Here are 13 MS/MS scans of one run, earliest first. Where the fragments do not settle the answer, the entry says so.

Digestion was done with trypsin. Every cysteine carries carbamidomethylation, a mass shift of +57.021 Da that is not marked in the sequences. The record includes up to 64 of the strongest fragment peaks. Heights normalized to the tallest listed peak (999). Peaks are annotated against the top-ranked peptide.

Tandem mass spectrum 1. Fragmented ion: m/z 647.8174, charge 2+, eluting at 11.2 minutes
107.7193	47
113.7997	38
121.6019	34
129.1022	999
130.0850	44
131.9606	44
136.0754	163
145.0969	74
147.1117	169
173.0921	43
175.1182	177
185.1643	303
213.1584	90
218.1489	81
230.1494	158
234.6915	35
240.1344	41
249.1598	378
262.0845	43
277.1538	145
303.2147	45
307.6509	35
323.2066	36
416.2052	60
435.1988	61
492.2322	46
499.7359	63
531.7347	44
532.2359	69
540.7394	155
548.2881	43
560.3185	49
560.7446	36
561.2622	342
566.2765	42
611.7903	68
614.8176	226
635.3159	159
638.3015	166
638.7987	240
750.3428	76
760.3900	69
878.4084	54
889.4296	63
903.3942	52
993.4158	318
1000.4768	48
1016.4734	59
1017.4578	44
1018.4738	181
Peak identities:
m/z 147.1117: y1
m/z 218.1489: y2
m/z 435.1988: y4
m/z 548.2881: y5
m/z 635.3159: y6
m/z 750.3428: y7
m/z 878.4084: y8
m/z 993.4158: y9
m/z 561.2622: y10^2
m/z 611.7903: y11^2
m/z 173.0921: b2
m/z 129.1022: y1-H2O
m/z 130.0850: y1-NH3
m/z 145.0969: a2
m/z 638.3015: precursor-H2O^2
m/z 638.7987: precursor-NH3^2
Assignment: ATKDQDSLGCAK selected as M+1
Probability correct: 90%
Molecular formula: C51H88N16O21S

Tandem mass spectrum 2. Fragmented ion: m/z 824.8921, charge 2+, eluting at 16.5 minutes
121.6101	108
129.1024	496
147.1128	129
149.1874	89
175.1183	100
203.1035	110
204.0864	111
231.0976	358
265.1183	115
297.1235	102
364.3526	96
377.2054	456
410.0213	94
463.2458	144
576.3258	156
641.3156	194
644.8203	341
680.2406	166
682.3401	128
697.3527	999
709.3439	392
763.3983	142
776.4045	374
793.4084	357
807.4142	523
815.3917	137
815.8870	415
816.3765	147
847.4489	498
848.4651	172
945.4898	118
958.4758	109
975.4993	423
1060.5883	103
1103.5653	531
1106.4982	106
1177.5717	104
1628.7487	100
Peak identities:
m/z 147.1128: y1
m/z 463.2458: y3
m/z 576.3258: y4
m/z 776.4045: y6
m/z 847.4489: y7
m/z 975.4993: y8
m/z 1103.5653: y9
m/z 644.8203: y11^2
m/z 709.3439: y12^2
m/z 231.0976: b2
m/z 129.1024: y1-H2O
m/z 958.4758: y8-NH3
m/z 203.1035: a2
m/z 815.3917: precursor-H2O^2
m/z 815.8870: precursor-NH3^2
Assignment: TEEGQQQAAEICRK selected as M+1
Probability correct: 99%
Molecular formula: C65H110N22O26S

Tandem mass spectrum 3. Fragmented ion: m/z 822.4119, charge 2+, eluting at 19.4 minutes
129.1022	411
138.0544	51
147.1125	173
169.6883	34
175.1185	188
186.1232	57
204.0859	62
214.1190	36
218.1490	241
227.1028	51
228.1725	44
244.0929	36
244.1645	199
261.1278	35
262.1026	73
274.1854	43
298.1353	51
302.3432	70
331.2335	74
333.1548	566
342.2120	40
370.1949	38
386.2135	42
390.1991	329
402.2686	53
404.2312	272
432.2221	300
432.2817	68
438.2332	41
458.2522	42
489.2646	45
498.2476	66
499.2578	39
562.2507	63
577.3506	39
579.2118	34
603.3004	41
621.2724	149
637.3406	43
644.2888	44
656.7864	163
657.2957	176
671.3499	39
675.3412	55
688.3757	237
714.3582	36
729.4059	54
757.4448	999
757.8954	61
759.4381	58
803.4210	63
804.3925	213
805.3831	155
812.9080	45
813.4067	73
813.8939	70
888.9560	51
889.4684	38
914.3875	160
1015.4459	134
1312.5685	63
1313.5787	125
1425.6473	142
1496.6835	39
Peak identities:
m/z 147.1125: y1
m/z 218.1490: y2
m/z 331.2335: y3
m/z 402.2686: y4
m/z 729.4059: y7
m/z 914.3875: b9
m/z 1015.4459: b10
m/z 621.2724: b12^2
m/z 1312.5685: b13
m/z 656.7864: b13^2
m/z 1425.6473: b14
m/z 1496.6835: b15
m/z 129.1022: y1-H2O
m/z 812.9080: precursor-H2O^2
m/z 298.1353: PEA internal
m/z 813.4067: precursor-H2O^2 13C
m/z 1313.5787: b13 13C
Assignment: AAEQGRADDTPEAIAK selected as M+1
Probability correct: 75%

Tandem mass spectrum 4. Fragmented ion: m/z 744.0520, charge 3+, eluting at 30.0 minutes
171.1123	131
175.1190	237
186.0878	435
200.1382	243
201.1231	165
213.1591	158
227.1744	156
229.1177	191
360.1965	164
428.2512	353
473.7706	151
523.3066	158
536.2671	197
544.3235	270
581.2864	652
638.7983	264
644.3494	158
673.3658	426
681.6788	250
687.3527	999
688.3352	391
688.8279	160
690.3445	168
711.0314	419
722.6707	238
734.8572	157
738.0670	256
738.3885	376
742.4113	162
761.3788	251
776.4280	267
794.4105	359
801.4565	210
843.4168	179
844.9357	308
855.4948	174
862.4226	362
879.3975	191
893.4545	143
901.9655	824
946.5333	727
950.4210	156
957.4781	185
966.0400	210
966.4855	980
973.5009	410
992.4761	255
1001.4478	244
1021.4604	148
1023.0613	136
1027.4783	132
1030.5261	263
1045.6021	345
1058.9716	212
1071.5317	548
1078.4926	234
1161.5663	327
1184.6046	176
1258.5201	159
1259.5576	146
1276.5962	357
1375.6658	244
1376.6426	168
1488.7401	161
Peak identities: no ion series assigned
Assignment: not identified

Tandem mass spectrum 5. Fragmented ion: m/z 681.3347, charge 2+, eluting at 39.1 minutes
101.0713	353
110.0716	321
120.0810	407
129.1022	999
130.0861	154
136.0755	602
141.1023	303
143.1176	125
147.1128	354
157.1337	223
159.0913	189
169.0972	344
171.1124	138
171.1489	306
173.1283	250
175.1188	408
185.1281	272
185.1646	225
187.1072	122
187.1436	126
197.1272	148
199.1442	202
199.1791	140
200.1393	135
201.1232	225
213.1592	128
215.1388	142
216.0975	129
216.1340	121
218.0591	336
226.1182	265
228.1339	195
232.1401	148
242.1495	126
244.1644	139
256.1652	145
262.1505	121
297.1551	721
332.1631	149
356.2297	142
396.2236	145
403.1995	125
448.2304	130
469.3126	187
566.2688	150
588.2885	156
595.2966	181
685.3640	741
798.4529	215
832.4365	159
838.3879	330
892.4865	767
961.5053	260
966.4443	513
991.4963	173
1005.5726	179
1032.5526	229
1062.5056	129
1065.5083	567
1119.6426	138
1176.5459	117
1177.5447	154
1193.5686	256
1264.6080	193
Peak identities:
m/z 175.1188: y1
m/z 262.1505: y2
m/z 448.2304: y3
m/z 595.2966: y4
m/z 838.3879: y6
m/z 966.4443: y7
m/z 1065.5083: y8
m/z 1193.5686: y9
m/z 1264.6080: y10
m/z 169.0972: b2
m/z 297.1551: b3
m/z 396.2236: b4
m/z 1176.5459: y9-NH3
m/z 588.2885: y9-H2O^2
m/z 141.1023: a2
m/z 101.0713: imm. Q
m/z 120.0810: imm. F
m/z 159.0913: imm. W
m/z 1177.5447: y9-NH3 13C
Assignment: PAQVQNEFWSR
Probability correct: 99%
Molecular formula: C61H88N18O18
Precursor mass error: +1.8 ppm

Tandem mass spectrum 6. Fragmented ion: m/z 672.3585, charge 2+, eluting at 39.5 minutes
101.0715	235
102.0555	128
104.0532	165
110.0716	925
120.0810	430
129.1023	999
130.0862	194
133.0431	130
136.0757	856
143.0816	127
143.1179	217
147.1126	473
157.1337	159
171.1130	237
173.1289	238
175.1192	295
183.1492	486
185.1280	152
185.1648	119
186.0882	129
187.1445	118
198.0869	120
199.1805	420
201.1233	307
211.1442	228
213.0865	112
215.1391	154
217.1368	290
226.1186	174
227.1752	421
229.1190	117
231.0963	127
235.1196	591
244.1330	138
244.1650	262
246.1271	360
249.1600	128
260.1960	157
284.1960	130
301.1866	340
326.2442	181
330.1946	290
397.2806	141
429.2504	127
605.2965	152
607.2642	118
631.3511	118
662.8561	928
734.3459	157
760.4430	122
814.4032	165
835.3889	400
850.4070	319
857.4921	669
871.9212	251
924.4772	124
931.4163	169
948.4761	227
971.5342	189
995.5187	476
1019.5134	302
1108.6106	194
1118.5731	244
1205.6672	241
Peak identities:
m/z 147.1126: y1
m/z 244.1650: y2
m/z 301.1866: y3
m/z 924.4772: y8
m/z 995.5187: y9
m/z 1108.6106: y10
m/z 1205.6672: y11
m/z 235.1196: b2
m/z 129.1023: y1-H2O
m/z 130.0862: y1-NH3
m/z 330.1946: b3-H2O
m/z 662.8561: precursor-H2O^2
m/z 102.0555: imm. E
m/z 110.0716: imm. H
m/z 120.0810: imm. F
m/z 136.0757: imm. Y
Assignment: HPIAAYEFLGPK selected as M+1
Probability correct: 99%
Molecular formula: C65H95N15O16

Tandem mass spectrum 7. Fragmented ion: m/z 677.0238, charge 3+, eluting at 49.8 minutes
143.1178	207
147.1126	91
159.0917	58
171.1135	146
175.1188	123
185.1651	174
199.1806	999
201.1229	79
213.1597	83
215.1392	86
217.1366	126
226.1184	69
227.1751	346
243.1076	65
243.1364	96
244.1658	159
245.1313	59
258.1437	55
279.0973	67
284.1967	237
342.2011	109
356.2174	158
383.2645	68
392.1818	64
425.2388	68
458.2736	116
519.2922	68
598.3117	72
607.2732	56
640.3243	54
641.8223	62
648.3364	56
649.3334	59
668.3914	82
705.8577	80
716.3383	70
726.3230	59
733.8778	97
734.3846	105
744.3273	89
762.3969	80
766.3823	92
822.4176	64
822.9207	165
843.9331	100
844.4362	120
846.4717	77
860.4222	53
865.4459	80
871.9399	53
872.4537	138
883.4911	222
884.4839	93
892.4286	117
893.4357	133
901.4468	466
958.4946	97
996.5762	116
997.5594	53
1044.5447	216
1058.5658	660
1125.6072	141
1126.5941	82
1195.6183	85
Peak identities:
m/z 175.1188: y1
m/z 458.2736: y4
m/z 846.4717: y7
m/z 1058.5658: y9
m/z 1195.6183: y10
m/z 598.3117: y10^2
m/z 705.8577: y12^2
m/z 762.3969: y13^2
m/z 843.9331: y14^2
m/z 901.4468: y15^2
m/z 227.1751: b2
m/z 342.2011: b3
m/z 640.3243: y11-NH3^2
m/z 199.1806: a2
m/z 226.1184: QP internal
m/z 279.0973: DY internal
m/z 392.1818: IDY internal
m/z 844.4362: y14^2 13C
Assignment: LIDYINTHPDFIQPVSR selected as M+1
Probability correct: 99%
Molecular formula: C93H142N24O27

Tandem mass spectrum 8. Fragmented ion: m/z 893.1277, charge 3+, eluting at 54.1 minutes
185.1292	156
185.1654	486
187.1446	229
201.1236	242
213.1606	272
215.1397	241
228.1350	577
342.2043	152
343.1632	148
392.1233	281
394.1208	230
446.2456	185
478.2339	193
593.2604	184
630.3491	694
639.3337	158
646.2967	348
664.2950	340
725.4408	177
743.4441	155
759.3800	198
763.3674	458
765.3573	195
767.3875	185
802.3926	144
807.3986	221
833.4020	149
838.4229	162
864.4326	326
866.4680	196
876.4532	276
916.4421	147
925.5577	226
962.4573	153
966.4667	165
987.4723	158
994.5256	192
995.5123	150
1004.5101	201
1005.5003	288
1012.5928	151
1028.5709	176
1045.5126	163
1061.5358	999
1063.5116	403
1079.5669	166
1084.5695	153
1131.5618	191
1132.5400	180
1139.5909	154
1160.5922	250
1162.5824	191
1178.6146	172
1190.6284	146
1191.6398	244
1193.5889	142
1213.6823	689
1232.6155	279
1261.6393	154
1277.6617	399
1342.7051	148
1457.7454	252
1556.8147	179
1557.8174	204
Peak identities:
m/z 478.2339: y4
m/z 593.2604: y5
m/z 664.2950: y6
m/z 763.3674: y7
m/z 876.4532: y8
m/z 1004.5101: y9
m/z 1061.5358: y10
m/z 1160.5922: y11
m/z 1261.6393: y12
m/z 725.4408: b7
m/z 925.5577: b9
m/z 1012.5928: b10
m/z 646.2967: y6-H2O
m/z 987.4723: y9-NH3
Assignment: KQIANVASISASDETVGQLVADAMEK selected as M+2
Probability correct: 90%
Molecular formula: C112H191N31O42S

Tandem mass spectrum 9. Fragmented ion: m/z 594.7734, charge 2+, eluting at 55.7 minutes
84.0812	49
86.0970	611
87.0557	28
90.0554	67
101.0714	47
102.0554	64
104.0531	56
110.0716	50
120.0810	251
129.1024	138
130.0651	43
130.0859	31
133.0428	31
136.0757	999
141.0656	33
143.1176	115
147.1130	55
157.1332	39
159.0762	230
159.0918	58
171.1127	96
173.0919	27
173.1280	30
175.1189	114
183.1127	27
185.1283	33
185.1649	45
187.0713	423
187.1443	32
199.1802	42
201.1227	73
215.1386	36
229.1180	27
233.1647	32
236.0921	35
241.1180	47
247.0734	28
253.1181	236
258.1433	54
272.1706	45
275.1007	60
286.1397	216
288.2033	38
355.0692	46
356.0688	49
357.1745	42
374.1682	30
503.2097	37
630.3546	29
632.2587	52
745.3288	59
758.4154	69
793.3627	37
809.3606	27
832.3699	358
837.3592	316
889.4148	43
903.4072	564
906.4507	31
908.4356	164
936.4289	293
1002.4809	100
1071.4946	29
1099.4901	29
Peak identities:
m/z 90.0554: y1
m/z 253.1181: y2
m/z 503.2097: y4
m/z 632.2587: y5
m/z 832.3699: y7
m/z 903.4072: y8
m/z 1002.4809: y9
m/z 187.0713: b2
m/z 286.1397: b3
m/z 357.1745: b4
m/z 837.3592: b8
m/z 936.4289: b9
m/z 1099.4901: b10
m/z 159.0762: a2
m/z 258.1433: a3
m/z 809.3606: a8
m/z 908.4356: a9
m/z 1071.4946: a10
m/z 143.1176: AV-CO internal
m/z 171.1127: AV internal
m/z 173.1280: SI-CO internal
m/z 183.1127: SI-H2O internal
m/z 201.1227: SI internal
m/z 86.0970: imm. L/I
m/z 102.0554: imm. E
m/z 136.0757: imm. Y
Assignment: DAVASIEEVYA with a sodium ion in place of a proton (+21.982 Da); the site is not settled
Probability correct: 90%

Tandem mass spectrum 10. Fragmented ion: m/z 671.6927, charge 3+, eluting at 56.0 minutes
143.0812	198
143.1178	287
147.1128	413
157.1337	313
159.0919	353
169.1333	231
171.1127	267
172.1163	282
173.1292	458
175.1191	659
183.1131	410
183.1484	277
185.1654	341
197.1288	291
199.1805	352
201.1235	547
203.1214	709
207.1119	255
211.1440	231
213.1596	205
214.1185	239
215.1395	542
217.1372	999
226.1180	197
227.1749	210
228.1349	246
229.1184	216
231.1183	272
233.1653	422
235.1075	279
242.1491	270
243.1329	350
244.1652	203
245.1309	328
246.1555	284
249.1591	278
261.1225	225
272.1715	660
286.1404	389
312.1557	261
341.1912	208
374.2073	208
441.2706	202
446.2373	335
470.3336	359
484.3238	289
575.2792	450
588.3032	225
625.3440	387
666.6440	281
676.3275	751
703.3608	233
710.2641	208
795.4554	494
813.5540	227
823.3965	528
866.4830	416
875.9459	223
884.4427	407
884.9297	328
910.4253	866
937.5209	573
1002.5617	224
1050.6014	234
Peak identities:
m/z 147.1128: y1
m/z 341.1912: y3
m/z 625.3440: y6
m/z 795.4554: y8
m/z 866.4830: y9
m/z 937.5209: y10
m/z 1050.6014: y11
m/z 231.1183: b2
m/z 203.1214: a2
Assignment: MVADLGIDFLAAGIGNIHGK selected as M+1
Probability correct: 90%
Molecular formula: C90H146N24O26S

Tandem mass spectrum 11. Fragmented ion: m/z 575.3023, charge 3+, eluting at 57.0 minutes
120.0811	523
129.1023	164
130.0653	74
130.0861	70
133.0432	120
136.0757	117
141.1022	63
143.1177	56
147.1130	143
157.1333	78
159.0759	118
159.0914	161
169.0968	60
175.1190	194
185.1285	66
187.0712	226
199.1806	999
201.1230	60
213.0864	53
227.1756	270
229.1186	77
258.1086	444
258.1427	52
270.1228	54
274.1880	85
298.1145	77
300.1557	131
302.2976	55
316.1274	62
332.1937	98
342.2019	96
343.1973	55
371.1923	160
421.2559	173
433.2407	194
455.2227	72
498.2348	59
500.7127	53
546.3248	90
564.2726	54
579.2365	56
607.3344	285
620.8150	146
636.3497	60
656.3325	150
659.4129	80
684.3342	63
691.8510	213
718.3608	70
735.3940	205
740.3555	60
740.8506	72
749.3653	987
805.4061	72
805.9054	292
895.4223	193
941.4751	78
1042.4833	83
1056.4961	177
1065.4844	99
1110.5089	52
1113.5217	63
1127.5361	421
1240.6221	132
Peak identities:
m/z 147.1130: y1
m/z 332.1937: y3
m/z 433.2407: y4
m/z 546.3248: y5
m/z 659.4129: y6
m/z 1056.4961: y9
m/z 1127.5361: y10
m/z 564.2726: y10^2
m/z 1240.6221: y11
m/z 620.8150: y11^2
m/z 656.3325: y12^2
m/z 691.8510: y13^2
m/z 749.3653: y14^2
m/z 805.9054: y15^2
m/z 227.1756: b2
m/z 342.2019: b3
m/z 805.4061: b8
m/z 1065.4844: b10
m/z 129.1023: y1-H2O
m/z 130.0861: y1-NH3
m/z 258.1427: y2-NH3
m/z 1110.5089: y10-NH3
m/z 740.3555: y14-H2O^2
m/z 740.8506: y14-NH3^2
m/z 199.1806: a2
m/z 157.1333: AI-CO internal
m/z 159.0759: TG internal
m/z 185.1285: AI internal
m/z 187.0712: DA internal
m/z 201.1230: LD-CO internal
m/z 229.1186: LD internal
m/z 258.1086: DAA internal
m/z 300.1557: LDA internal
m/z 371.1923: LDAA internal
Assignment: LLDAAIADMELITGQK with a sodium ion in place of a proton (+21.982 Da); the site is not settled
Probability correct: 90%

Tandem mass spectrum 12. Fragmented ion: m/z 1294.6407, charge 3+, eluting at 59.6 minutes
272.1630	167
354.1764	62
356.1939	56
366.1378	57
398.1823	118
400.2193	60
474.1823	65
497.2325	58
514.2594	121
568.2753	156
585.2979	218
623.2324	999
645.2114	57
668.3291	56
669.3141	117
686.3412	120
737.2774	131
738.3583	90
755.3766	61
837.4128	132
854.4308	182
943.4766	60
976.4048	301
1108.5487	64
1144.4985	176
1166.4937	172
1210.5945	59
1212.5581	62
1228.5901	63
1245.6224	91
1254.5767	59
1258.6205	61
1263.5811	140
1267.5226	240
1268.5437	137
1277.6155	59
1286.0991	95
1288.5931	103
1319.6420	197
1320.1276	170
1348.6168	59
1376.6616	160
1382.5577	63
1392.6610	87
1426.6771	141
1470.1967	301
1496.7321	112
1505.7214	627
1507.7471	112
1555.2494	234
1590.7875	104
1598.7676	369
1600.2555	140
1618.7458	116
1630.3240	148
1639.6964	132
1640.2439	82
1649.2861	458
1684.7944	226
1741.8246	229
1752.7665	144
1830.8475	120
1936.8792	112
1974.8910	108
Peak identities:
m/z 623.2324: y6
m/z 737.2774: y7
m/z 976.4048: y10
m/z 1144.4985: y12
m/z 1382.5577: y14
m/z 1639.6964: y16
m/z 1752.7665: y17
m/z 1936.8792: y19
m/z 1212.5581: y24^2
m/z 1319.6420: y26^2
m/z 1426.6771: y28^2
m/z 1470.1967: y29^2
m/z 1505.7214: y30^2
m/z 1555.2494: y31^2
m/z 1598.7676: y32^2
m/z 1649.2861: y33^2
m/z 1684.7944: y34^2
m/z 1741.8246: y35^2
m/z 272.1630: b3
m/z 400.2193: b4
m/z 514.2594: b5
m/z 585.2979: b6
m/z 686.3412: b7
m/z 943.4766: b10
m/z 1630.3240: b33^2
m/z 1254.5767: y25-NH3^2
m/z 1496.7321: y30-H2O^2
m/z 497.2325: b5-NH3
m/z 568.2753: b6-NH3
m/z 668.3291: b7-H2O
m/z 669.3141: b7-NH3
m/z 755.3766: b8-H2O
m/z 854.4308: b9-H2O
m/z 354.1764: PAAN internal
m/z 356.1939: LQN internal
m/z 474.1823: PGMGM internal
Assignment: SALQNATSVASTLLTTESAVAIIKEDTPAPAANPGMGMM with a sodium ion in place of a proton (+21.982 Da) (unlocalised)
Probability correct: 90%

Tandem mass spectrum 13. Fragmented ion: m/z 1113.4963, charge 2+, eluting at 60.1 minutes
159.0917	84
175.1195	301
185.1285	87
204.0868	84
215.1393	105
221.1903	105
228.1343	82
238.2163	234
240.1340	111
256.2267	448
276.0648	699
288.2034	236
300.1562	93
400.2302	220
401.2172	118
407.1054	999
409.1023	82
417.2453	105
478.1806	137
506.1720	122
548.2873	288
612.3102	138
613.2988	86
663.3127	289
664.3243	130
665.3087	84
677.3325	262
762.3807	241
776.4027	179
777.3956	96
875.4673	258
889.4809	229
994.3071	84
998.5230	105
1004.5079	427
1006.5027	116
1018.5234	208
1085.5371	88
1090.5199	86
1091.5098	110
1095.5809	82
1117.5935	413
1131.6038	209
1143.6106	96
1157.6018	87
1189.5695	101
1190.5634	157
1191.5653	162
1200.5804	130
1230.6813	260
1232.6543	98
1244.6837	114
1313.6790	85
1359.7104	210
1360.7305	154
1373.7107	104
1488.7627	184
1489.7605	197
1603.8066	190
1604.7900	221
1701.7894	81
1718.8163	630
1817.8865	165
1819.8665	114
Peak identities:
m/z 175.1195: y1
m/z 288.2034: y2
m/z 417.2453: y3
m/z 548.2873: y4
m/z 677.3325: y5
m/z 776.4027: y6
m/z 889.4809: y7
m/z 1018.5234: y8
m/z 1131.6038: y9
m/z 1244.6837: y10
m/z 1488.7627: y12
m/z 1718.8163: y14
m/z 1817.8865: y15
m/z 276.0648: b2
m/z 407.1054: b3
m/z 506.1720: b4
m/z 1701.7894: y14-NH3
m/z 478.1806: a4
m/z 1489.7605: y12 13C
Assignment: CDMVDDDELLELVEMEIR selected as M+2
Probability correct: 80%
Other contenders: CDMVDDEELLELVEMEVR selected as M+2 (prob. 20%)
Another sequence also explains some of the peaks.